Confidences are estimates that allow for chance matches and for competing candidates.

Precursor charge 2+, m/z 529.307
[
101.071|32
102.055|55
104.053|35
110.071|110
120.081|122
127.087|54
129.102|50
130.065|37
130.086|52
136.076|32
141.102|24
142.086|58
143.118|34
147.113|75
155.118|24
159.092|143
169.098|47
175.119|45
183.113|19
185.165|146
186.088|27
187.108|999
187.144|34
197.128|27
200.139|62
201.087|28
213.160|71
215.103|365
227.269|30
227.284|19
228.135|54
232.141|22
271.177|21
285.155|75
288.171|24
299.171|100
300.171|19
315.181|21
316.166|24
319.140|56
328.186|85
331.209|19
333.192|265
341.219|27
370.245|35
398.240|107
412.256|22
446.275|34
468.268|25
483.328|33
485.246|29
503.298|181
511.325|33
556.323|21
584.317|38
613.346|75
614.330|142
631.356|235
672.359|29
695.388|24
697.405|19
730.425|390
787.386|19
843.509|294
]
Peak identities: y1 +K = 147.113, y2 +W = 333.192, y3 +L = 446.275, y4 +G = 503.298, y5 +Q = 631.356, y6 +V = 730.425, y7 +I = 843.509, b2 +DV = 215.103, b3 +I = 328.186, y1-H2O = 129.102, y1-NH3 = 130.086, y2-H2O = 315.181, y2-NH3 = 316.166, y5-NH3 = 614.330, a2 = 187.108, int VI-CO = 185.165, int QG = 186.088, int VQ-CO = 200.139, int VI = 213.160, int VQ = 228.135, int VQG = 285.155, int QGL = 299.171, int LW = 300.171, int IVQ = 341.219, int IVQG = 398.240, Imm-Q = 101.071, Imm-W = 159.092
Best match: DVIVQGLWK [99%]
Formula: C50H80N12O13 | Intensity explained: 75% | Bond coverage: 7 of 8 | Precursor neutral mass: 1056.599 Da

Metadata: Protease used: trypsin. The data were collected using HCD fragmentation.